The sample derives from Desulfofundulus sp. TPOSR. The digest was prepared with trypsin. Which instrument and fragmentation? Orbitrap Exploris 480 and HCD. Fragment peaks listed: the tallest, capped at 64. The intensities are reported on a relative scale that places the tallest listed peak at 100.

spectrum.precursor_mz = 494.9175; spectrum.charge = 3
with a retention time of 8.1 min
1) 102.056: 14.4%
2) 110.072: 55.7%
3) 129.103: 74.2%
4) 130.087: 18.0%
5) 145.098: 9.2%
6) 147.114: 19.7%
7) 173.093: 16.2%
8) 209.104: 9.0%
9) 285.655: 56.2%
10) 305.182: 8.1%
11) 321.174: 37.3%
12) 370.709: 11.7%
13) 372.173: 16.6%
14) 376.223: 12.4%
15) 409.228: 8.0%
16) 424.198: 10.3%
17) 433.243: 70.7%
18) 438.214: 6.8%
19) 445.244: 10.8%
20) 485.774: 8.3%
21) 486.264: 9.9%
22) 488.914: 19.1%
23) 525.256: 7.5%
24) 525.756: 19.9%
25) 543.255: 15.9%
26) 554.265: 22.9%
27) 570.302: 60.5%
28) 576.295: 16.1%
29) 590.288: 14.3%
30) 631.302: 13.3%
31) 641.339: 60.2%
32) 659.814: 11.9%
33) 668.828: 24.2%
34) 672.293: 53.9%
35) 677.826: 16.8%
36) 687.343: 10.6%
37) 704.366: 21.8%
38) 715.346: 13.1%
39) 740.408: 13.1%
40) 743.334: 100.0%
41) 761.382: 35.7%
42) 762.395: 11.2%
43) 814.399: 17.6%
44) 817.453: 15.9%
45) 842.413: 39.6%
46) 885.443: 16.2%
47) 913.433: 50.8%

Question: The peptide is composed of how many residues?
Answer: Length: 15 residues.

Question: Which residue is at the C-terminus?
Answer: Lysine (K).

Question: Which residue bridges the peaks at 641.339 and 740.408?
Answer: The interval measures 99.069 and matches valine (V), residue mass 99.068.

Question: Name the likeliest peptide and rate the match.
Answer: EREGAEAVAHGATGK [very high]

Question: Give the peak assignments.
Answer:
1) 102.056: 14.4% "a1"
2) 110.072: 55.7% "imm(H)"
3) 129.103: 74.2% "y1-H2O"
4) 130.087: 18.0% "y1-NH3"
5) 145.098: 9.2% "int(AT-CO)"
6) 147.114: 19.7% "y1"
7) 173.093: 16.2% "int(AT)"
8) 209.104: 9.0% "int(AH)"
9) 285.655: 56.2% "y6^2"
10) 305.182: 8.1% "y3"
11) 321.174: 37.3% "y7^2"
12) 370.709: 11.7% "y8^2"
13) 372.173: 16.6% "b7^2"
14) 376.223: 12.4% "y4"
15) 409.228: 8.0% "unknown"
16) 424.198: 10.3% "unknown"
17) 433.243: 70.7% "y5"
18) 438.214: 6.8% "unknown"
19) 445.244: 10.8% "unknown"
20) 485.774: 8.3% "unknown"
21) 486.264: 9.9% "unknown"
22) 488.914: 19.1% "precursor-H2O^3"
23) 525.256: 7.5% "unknown"
24) 525.756: 19.9% "b10^2"
25) 543.255: 15.9% "b5"
26) 554.265: 22.9% "b11^2"
27) 570.302: 60.5% "y6"
28) 576.295: 16.1% "unknown"
29) 590.288: 14.3% "y13-H2O^2"
30) 631.302: 13.3% "b13-H2O^2"
31) 641.339: 60.2% "y7"
32) 659.814: 11.9% "b14-H2O^2"
33) 668.828: 24.2% "b14^2"
34) 672.293: 53.9% "b6"
35) 677.826: 16.8% "unknown"
36) 687.343: 10.6% "unknown"
37) 704.366: 21.8% "unknown"
38) 715.346: 13.1% "a7"
39) 740.408: 13.1% "y8"
40) 743.334: 100.0% "b7"
41) 761.382: 35.7% "unknown"
42) 762.395: 11.2% "unknown"
43) 814.399: 17.6% "unknown"
44) 817.453: 15.9% "unknown"
45) 842.413: 39.6% "b8"
46) 885.443: 16.2% "a9"
47) 913.433: 50.8% "b9"